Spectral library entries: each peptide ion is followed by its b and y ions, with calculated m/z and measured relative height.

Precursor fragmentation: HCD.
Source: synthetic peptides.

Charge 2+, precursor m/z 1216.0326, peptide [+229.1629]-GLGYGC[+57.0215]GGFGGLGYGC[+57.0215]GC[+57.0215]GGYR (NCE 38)
175.119 43 (y1)
287.192 100 (b1)
338.182 5 (y2)
395.204 11 (y3)
400.276 69 (b2)
452.225 23 (y4)
457.297 88 (b3)
612.256 9 (y5)
620.361 49 (b4)
669.277 22 (y6)
677.382 23 (b5)
829.308 11 (y7)
837.413 28 (b6)
886.329 34 (y8)
894.434 16 (b7)
951.456 30 (b8)
1049.393 13 (y9)
1098.524 17 (b9)
1106.414 30 (y10)
1155.545 12 (b10)
1212.567 24 (b11)
1219.498 9 (y11)
1276.520 11 (y12)
1325.651 11 (b12)
1333.541 21 (y13)
1382.672 10 (b13)
1480.610 5 (y14)
1537.631 6 (y15)
1594.653 10 (y16)
1811.705 6 (y18)

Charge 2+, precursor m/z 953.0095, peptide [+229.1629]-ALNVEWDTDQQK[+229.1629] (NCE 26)
301.207 29 (b1)
376.276 36 (y1)
414.291 36 (b2)
504.334 14 (y2)
528.334 36 (b3)
627.403 43 (b4)
632.393 100 (y3)
747.420 14 (y4)
756.445 57 (b5)
848.468 64 (y5)
942.525 14 (b6)
963.494 29 (y6)
1057.552 57 (b7)
1149.574 43 (y7)
1273.626 71 (b9)
1278.616 36 (y8)
1377.685 14 (y9)
1401.685 7 (b10)
1491.728 29 (y10)
1604.812 14 (y11)

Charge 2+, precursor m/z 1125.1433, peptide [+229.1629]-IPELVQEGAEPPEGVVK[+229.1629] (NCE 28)
343.254 59 (b1)
376.276 27 (y1)
475.344 11 (y2)
569.350 8 (b3)
631.434 11 (y4)
682.434 11 (b4)
781.502 19 (b5)
857.529 5 (y6)
909.561 8 (b6)
954.020 22 (y16++)
954.582 100 (y7)
1038.603 14 (b7)
1083.625 8 (y8)
1095.625 3 (b8)
1166.662 8 (b9)
1211.683 16 (y10)
1295.704 49 (b10)
1340.726 8 (y11)
1468.785 11 (y12)
1567.853 5 (y13)
1874.011 5 (b16)
1907.032 8 (y16)

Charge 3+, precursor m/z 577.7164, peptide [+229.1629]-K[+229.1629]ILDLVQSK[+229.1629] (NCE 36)
294.218 6 (b1++)
296.187 1 (y3++)
350.760 9 (b2++)
376.276 9 (y1)
407.302 11 (b3++)
463.308 21 (y2)
464.815 100 (b4++)
521.357 33 (b5++)
570.891 23 (b6++)
587.428 3 (b1)
591.366 32 (y3)
634.921 9 (b7++)
678.437 3 (b8++)
690.435 13 (y4)
700.512 2 (b2)
803.519 21 (y5)
813.596 1 (b3)
918.546 7 (y6)
928.623 10 (b4)
1031.630 4 (y7)
1041.707 6 (b5)
1140.776 4 (b6)
1144.714 3 (y8)
1268.834 1 (b7)

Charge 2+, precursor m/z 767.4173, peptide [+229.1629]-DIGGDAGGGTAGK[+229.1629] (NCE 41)
345.197 100 (b1)
376.276 24 (y1)
433.297 25 (y2)
458.281 21 (b2)
504.334 18 (y3)
515.303 13 (b3)
572.324 7 (b4)
605.382 6 (y4)
662.403 9 (y5)
687.351 54 (b5)
719.425 9 (y6)
758.388 14 (b6)
776.446 12 (y7)
815.410 6 (b7)
847.484 22 (y8)
872.431 6 (b8)
929.453 8 (b9)
962.510 3 (y9)
1019.532 4 (y10)
1030.500 8 (b10)
1076.553 12 (y11)
1101.537 5 (b11)
1189.637 7 (y12)

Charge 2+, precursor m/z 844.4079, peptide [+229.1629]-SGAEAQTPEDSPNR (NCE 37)
175.119 11 (y1)
289.162 1 (y2)
317.202 10 (b1)
374.224 7 (b2)
386.215 8 (y3)
445.261 10 (b3)
473.247 100 (y4)
574.303 26 (b4)
588.274 10 (y5)
645.341 15 (b5)
773.399 26 (b6)
814.369 16 (y7)
874.447 26 (b7)
915.417 7 (y8)
1043.475 4 (y9)
1100.542 5 (b9)
1114.512 12 (y10)
1215.569 28 (b10)
1243.555 4 (y11)
1302.601 4 (b11)
1314.592 2 (y12)
1371.614 7 (y13)
1513.697 5 (b13)

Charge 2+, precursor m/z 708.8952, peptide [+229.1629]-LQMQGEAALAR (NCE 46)
175.119 100 (y1)
246.156 11 (y2)
343.254 52 (b1)
359.240 4 (y3)
430.277 6 (y4)
471.313 74 (b2)
501.314 27 (y5)
602.353 28 (b3)
630.357 2 (y6)
687.378 7 (y7)
730.412 24 (b4)
787.433 25 (b5)
815.437 8 (y8)
916.476 37 (b6)
946.477 6 (y9)
987.513 17 (b7)
1058.550 5 (b8)
1074.536 6 (y10)

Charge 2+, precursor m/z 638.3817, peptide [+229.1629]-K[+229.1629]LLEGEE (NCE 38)
148.060 11 (y1)
277.103 2 (y2)
334.124 3 (y3)
463.167 3 (y4)
471.823 100 (b4++)
500.334 33 (b5++)
564.855 72 (b6++)
587.428 20 (b1)
700.512 7 (b2)
813.596 7 (b3)
942.639 6 (b4)
999.660 3 (b5)
1128.703 2 (b6)

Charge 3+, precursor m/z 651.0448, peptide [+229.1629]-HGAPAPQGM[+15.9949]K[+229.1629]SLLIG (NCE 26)
189.123 15 (y2)
332.192 26 (b5++)
367.229 4 (b1)
380.719 8 (b6++)
444.748 32 (b7++)
473.259 7 (b8++)
495.288 23 (b3)
546.777 5 (b9++)
644.878 30 (y10++)
663.378 100 (b5)
725.405 15 (b10++)
768.922 5 (b11++)
825.464 36 (b12++)
882.006 58 (b13++)
1063.638 10 (y8)

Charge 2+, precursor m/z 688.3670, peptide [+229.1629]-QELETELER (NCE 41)
175.119 100 (y1)
304.162 8 (y2)
358.229 35 (b1)
417.246 34 (y3)
487.271 52 (b2)
546.288 8 (y4)
600.355 33 (b3)
647.336 30 (y5)
729.398 48 (b4)
776.378 11 (y6)
830.446 32 (b5)
889.463 28 (y7)
959.488 46 (b6)
1018.505 25 (y8)
1072.572 9 (b7)

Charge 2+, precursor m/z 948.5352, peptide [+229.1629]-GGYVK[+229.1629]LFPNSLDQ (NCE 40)
147.076 21 (y1)
262.103 30 (y2)
287.192 21 (b1)
344.213 30 (b2)
375.187 1 (y3)
462.219 1 (y4)
507.276 75 (b3)
538.847 100 (b6++)
606.345 51 (b4)
612.381 71 (b7++)
673.315 7 (y6)
717.929 29 (b9++)
761.445 8 (b10++)
817.987 1 (b11++)
820.384 1 (y7)
875.501 5 (b12++)
963.603 39 (b5)
1076.687 16 (b6)
1223.755 7 (b7)

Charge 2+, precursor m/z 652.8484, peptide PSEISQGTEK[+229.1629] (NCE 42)
185.092 53 (b2)
314.135 100 (b3)
376.276 70 (y1)
427.219 6 (b4)
505.318 35 (y2)
606.366 30 (y3)
663.387 94 (y4)
791.446 20 (y5)
878.478 77 (y6)
991.562 11 (y7)

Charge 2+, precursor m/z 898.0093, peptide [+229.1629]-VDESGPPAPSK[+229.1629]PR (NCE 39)
175.119 9 (y1)
272.172 26 (y2)
329.239 39 (b1)
444.266 100 (b2)
491.306 5 (y7++)
539.832 13 (y8++)
568.343 5 (y9++)
573.308 46 (b3)
611.859 6 (y10++)
629.430 7 (y3)
660.340 35 (b4)
676.380 12 (y11++)
717.362 39 (b5)
762.427 11 (b11++)
810.953 4 (b12++)
813.514 31 (y5)
814.414 6 (b6)
884.552 5 (y6)
911.467 5 (b7)
981.604 16 (y7)
1078.657 27 (y8)
1135.678 20 (y9)
1166.589 2 (b10)
1222.711 19 (y10)
1351.753 20 (y11)
1466.780 8 (y12)

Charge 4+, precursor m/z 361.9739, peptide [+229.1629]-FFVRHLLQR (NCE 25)
175.119 13 (y1)
208.634 4 (y3++)
265.176 6 (y4++)
303.178 76 (y2)
306.183 16 (b5+++)
333.706 3 (y5++)
343.878 2 (b6+++)
356.886 1 (y8+++)
377.239 18 (b1)
381.573 1 (b7+++)
390.242 48 (b4++)
411.756 13 (y6++)
416.262 55 (y3)
424.259 1 (b8+++)
458.771 100 (b5++)
461.291 14 (y7++)
515.313 50 (b6++)
524.307 11 (b2)
529.346 10 (y4)
534.825 8 (y8++)
571.855 5 (b7++)
623.375 4 (b3)
666.405 2 (y5)
779.477 11 (b4)
916.535 1 (b5)